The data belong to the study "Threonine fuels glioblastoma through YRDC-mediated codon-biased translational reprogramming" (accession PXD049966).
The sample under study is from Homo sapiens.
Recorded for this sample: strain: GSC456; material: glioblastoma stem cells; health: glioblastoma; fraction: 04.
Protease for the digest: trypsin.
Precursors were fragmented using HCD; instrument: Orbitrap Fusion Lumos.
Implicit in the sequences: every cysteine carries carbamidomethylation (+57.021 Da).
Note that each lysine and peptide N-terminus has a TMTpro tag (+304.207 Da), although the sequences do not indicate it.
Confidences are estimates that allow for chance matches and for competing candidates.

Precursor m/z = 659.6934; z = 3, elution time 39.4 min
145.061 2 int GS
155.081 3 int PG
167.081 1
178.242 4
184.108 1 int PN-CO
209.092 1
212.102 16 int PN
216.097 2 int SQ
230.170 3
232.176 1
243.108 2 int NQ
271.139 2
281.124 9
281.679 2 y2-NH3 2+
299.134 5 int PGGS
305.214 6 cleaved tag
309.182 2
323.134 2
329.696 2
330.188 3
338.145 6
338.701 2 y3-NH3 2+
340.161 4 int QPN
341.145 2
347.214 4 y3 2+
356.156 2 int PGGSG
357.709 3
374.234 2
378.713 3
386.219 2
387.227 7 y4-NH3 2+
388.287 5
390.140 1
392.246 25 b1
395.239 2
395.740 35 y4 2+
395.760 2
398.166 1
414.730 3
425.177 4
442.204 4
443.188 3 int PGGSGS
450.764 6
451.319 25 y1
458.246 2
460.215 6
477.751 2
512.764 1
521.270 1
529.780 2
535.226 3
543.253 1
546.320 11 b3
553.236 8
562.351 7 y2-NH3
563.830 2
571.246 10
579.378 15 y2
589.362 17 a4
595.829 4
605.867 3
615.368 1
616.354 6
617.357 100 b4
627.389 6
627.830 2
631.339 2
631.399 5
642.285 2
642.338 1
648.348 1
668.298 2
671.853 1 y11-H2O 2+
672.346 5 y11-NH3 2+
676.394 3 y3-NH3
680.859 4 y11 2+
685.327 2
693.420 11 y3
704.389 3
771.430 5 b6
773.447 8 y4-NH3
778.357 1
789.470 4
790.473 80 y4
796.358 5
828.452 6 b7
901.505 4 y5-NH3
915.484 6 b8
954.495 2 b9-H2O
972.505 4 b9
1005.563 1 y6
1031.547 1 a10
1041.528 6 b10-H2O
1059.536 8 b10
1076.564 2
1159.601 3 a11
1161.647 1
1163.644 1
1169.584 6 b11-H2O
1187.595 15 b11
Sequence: SPGAPGGSGSQPNQK 0.99
Modifications: only the fixed ones; Bonds covered: 12 of 14; From protein: Zyxin (ZYX, Q15942); Location: 281-295; Residues the ladder does not order: P2-G3, P5-G6